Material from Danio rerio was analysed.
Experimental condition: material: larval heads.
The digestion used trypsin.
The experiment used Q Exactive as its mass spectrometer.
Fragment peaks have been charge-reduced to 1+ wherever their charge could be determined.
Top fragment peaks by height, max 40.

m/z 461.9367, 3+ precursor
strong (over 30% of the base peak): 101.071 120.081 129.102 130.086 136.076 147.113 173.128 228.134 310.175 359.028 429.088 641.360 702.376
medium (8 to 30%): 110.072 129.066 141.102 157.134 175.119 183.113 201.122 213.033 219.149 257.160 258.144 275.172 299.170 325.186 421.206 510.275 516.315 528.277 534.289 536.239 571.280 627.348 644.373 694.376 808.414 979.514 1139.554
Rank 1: KQDVGIVQAAVQK (confidence 0.99)
Elemental formula: C60H106N18O19
Calculated monoisotopic mass: 1382.7882 Da
Explained intensity: 40%
Bonds covered: 7 of 12
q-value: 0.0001
Protein: V-type proton ATPase subunit E 1 (atp6v1e1b, Q8JHH4)
Organism: Danio rerio
Stretches of unproven order: K1-Q2, D3-G5, A9-V11
Fragment annotation:
| m/z | ion |
|---|---|
| 101.071 | imm. Q |
| 120.081 | b2-H2O 2+ |
| 129.102 | y1-H2O |
| 130.086 | y1-NH3 |
| 147.113 | y1 |
| 257.160 | b2 |
| 258.144 | y2-NH3 |
| 275.172 | y2 |
| 299.170 | int(VQA) |
| 516.315 | y5 |
| 528.277 | b5 |
| 627.348 | y6-NH3 |
| 641.360 | b6 |
| 644.373 | y6 |